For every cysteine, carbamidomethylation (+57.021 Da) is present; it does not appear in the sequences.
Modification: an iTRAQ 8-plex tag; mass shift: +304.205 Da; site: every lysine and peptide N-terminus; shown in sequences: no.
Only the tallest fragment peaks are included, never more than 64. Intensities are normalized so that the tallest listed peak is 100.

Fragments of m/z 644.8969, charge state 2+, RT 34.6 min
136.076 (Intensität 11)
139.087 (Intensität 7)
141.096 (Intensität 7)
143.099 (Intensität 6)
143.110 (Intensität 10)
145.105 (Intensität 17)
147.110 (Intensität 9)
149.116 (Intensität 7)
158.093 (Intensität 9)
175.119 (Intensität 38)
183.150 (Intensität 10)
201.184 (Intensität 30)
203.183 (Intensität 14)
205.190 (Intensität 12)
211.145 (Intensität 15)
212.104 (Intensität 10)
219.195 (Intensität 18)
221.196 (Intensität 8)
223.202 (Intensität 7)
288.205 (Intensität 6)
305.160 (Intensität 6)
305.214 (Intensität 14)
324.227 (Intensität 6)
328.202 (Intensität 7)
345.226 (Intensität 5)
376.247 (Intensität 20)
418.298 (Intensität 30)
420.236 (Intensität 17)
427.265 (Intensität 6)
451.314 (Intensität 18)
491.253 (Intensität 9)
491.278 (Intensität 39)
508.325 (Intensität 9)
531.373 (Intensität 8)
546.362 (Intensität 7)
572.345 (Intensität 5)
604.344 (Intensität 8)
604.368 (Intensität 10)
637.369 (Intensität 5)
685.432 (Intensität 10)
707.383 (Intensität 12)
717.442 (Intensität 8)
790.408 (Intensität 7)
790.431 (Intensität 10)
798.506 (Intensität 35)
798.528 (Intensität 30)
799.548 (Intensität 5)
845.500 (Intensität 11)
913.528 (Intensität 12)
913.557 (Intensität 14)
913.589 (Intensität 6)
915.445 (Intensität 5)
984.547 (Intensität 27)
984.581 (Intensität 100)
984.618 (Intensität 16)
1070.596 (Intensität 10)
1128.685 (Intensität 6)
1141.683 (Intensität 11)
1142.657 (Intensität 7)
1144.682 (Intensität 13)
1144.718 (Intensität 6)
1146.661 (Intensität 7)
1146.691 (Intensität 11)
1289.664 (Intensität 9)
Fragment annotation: 158.09 -> y1-17 | 175.12 -> y1 | 288.21 -> y2 | 305.21 -> whole tag | 328.20 -> y3-17 | 345.23 -> y3 | 376.25 -> b1 | 427.27 -> y4-17 | 491.28 -> b2 | 572.35 -> y5 | 604.37 -> b3 | 685.43 -> y6 | 717.44 -> b4 | 798.53 -> y7 | 845.50 -> b5 | 913.56 -> y8 | 984.58 -> b7-17
Interpretation: ADILQVGLR (99%)
Error: -1.9 ppm
Bond coverage: 8 of 8
From protein: MIF4G domain-containing protein (PAIP1, A0ABI7ZJK7)
Location: 214-222
Measured neutral mass: 1287.779 Da
Order not fixed by the main ion series: none

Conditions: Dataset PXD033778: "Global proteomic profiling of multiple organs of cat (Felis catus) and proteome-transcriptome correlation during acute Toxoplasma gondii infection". Sample source (organism): Felis catus. Conditions of this sample: time: 7 days post-infection. Proteolytic enzyme: trypsin. Instrument for these spectra: TripleTOF 5600.